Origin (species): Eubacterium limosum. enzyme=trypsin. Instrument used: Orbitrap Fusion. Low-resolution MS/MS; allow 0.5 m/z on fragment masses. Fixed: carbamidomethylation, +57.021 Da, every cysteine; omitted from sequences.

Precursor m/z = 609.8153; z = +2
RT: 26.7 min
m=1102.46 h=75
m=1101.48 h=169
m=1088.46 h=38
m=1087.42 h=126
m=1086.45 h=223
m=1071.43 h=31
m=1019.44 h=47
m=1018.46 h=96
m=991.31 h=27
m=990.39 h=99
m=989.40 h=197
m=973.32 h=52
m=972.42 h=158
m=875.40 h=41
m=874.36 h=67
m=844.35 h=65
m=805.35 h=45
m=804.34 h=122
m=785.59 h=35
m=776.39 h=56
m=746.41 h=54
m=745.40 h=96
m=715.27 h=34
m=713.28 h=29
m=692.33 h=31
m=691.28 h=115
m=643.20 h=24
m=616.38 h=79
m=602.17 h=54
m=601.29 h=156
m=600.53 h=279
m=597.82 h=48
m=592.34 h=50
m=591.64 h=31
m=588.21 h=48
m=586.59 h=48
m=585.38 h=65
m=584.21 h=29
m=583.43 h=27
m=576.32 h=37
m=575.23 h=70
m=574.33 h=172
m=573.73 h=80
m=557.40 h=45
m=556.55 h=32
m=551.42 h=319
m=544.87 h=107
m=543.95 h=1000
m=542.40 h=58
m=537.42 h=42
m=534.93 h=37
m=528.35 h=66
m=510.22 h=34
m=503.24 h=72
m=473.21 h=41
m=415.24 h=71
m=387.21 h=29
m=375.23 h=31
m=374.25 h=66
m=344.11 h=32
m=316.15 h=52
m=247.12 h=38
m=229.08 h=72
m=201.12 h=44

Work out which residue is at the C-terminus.
Valine (V).

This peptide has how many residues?
Residues: 11.

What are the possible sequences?
SIDVIDNSKEV
Confidence: 0.99

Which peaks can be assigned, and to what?
247.12: y2; 691.28: y6; 804.34: y7; 1018.46: y9; 201.12: b2; 316.15: b3; 415.24: b4; 528.35: b5; 643.20: b6; 844.35: b8; 972.42: b9; 1101.48: b10; 551.42: b10 2+; 229.08: y2-H2O; 510.22: b5-H2O; 387.21: a4; 600.53: precursor-H2O 2+; 692.33: y6 iso1; 805.35: y7 iso1; 973.32: b9 iso1; 1019.44: y9 iso1; 1102.46: b10 iso1